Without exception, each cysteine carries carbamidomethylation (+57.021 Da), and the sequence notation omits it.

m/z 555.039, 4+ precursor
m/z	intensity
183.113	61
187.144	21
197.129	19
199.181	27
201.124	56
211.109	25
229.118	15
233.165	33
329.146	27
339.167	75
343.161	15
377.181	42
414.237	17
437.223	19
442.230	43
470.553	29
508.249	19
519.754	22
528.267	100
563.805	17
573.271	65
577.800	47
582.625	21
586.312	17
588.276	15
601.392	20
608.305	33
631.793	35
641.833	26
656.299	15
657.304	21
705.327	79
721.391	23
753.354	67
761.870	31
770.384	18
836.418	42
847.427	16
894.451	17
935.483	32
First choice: ADVHDTHQIGAPM(+15.99)AGVIIEVK
Confidence: uncertain
Alternatives: none
Observed mass: 2216.127 Da
Fragment ions: 563.805 = y11-NH3²⁺ | 573.271 = b11²⁺ | 601.392 = y5

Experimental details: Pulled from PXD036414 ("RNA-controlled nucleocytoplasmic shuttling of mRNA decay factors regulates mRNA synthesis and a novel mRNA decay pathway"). Sample from Saccharomyces cerevisiae. Sample details: treatment: anti-FLAG pull-down (bait Xrn1-FLAG); extract: SDS-PAGE in-gel tryptic digest. Digestion: trypsin. Setup: Q Exactive, HCD.